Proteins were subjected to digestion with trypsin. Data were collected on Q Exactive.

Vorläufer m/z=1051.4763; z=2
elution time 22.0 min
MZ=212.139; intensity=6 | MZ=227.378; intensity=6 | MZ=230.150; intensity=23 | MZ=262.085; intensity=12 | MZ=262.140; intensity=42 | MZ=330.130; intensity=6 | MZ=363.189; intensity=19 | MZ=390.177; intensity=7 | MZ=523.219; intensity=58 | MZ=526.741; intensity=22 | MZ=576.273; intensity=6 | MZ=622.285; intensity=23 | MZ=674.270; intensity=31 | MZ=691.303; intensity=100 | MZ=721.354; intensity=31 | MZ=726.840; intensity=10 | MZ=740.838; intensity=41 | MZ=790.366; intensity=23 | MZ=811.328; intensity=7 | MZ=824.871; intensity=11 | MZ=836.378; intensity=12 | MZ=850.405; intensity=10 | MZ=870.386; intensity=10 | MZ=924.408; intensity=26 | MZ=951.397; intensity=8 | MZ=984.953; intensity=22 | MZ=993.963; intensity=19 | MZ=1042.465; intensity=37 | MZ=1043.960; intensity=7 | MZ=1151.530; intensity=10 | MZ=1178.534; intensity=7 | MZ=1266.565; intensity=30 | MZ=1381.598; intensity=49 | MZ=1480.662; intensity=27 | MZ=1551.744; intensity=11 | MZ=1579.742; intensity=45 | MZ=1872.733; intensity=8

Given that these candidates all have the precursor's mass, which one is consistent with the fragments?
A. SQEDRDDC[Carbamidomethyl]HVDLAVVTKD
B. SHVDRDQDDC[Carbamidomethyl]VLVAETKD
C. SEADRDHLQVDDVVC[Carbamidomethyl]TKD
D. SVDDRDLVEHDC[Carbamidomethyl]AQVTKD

C (SEADRDHLQVDDVVC[Carbamidomethyl]TKD). Looking at matched b and y ions, we get 4 for A, 4 for B, 24 for C and 4 for D.

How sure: secure, 99%
Interpreted peaks:
y2 +KD 262.14
y3 +T 363.19
y4 +C[Carbamidomethyl] 523.22
y5 +V 622.29
y6 +V 721.35
y7 +D 836.38
y8 +D 951.40
y10 +QV 1178.53
y14(2+) 850.41
b6 674.27
b7 +H 811.33
b8 +L 924.41
b9(2+) +Q 526.74
b10 +V 1151.53
b10(2+) 576.27
b11 +D 1266.57
b12 +D 1381.60
b12(2+) 691.30
b13 +V 1480.66
b13(2+) 740.84
b14 +V 1579.74
b14(2+) 790.37
b15(2+) +C[Carbamidomethyl] 870.39
b17(2+) +TK 984.95
a14 1551.74
parent-H2O(2+) 1042.47
internal TK-H2O 212.14
internal TK 230.15
internal C[Carbamidomethyl]T 262.09
internal VDD 330.13
internal C[Carbamidomethyl]TK 390.18